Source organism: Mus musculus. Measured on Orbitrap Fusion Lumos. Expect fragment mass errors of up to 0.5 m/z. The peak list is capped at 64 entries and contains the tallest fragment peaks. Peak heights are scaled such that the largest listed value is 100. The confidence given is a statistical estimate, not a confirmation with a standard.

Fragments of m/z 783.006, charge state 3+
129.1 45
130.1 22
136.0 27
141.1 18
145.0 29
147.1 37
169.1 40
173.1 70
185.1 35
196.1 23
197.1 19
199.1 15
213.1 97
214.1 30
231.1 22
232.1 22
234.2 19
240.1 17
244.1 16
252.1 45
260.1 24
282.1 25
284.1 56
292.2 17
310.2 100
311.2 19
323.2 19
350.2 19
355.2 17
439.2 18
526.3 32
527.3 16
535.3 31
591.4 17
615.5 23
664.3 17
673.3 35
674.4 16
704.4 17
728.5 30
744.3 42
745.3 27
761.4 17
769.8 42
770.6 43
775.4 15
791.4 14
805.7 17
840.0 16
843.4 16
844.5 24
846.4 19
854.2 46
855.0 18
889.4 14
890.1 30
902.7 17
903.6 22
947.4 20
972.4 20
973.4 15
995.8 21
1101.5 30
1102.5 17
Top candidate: DGSPDAPAT[Phospho]PEKEEVAFSEYK
P(correct): 99%
Modifications: phosphorylation on T9
Chemical formula: C99H148N23O41P
Monoisotopic mass: 2345.9941 Da
Cleavages seen: 13 of 20
Protein: Microtubule-associated protein 2 (Map2, P20357)
Taxon: Mus musculus
Observed mass: 2345.996 Da
Peak annotations: y(1) = 147.1, y(2) = 310.2, y(3) = 439.2, y(4) = 526.3, y(5) = 673.3, y(6) = 744.3, y(7) = 843.4, y(8) = 972.4, y(9) = 1101.5, y(10) 2+ = 615.5, y(12) 2+ = 728.5, b(2) = 173.1, b(3) = 260.1, y(1)-H2O = 129.1, y(2)-H2O = 292.2, y(16)-H3PO4 2+ = 889.4, a(2) = 145.0, a(3) = 232.1, y(17) 3+ or y(18)-H3PO4 3+ = 664.3, y(15)-H3PO4 2+ or y(14) 2+ = 854.2, y(18)-H3PO4 2+ or y(17) 2+ = 995.8, imm. Y = 136.0, y(5) iso1 = 674.4, y(8) iso1 = 973.4, y(9) iso1 = 1102.5